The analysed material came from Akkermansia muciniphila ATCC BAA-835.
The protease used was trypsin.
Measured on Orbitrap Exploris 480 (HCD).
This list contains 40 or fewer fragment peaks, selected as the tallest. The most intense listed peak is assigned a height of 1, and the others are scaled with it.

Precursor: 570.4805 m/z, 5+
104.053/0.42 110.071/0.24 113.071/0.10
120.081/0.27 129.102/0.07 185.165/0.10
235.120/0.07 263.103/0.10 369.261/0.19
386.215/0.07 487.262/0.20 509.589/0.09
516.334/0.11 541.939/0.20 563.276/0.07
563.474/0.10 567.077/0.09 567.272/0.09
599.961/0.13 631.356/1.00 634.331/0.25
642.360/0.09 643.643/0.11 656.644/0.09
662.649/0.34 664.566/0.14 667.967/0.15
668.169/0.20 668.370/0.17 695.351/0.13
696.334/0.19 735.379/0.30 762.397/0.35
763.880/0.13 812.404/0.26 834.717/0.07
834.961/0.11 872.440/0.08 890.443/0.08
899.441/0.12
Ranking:
  RVLFDMTGMSSPHLEQFHTFGAPSR (0.99)
PTMs: none; Formula: C126H190N36O36S2; Mass error: +2.7 ppm; Backbone bonds with an ion: 14 of 24; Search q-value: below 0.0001; Protein: NUDIX hydrolase (Amuc_0278, B2UMR4); Neutral mass: 2847.366 Da; Residues whose order the peaks leave open: R1-L3, L14-F17, G21-R25
What each peak is: y5 487.262, y6 634.331, y7 735.379, y8 872.440, y12^2+ 695.351, y13^2+ 763.880, y13^3+ 509.589, y14^2+ 812.404, y14^3+ 541.939, y16^2+ 899.441, y16^3+ 599.961, y17^3+ 643.643, y18^3+ 662.649, y19^3+ 696.334, b3 369.261, b4 516.334, b5 631.356, b6 762.397, b2-NH3^2+ 120.081, parent-NH3^5+ 567.077, internal-PH 235.120, internal-FD 263.103, immonium M 104.053, immonium H 110.071, parent-NH3^5+ M+1 567.272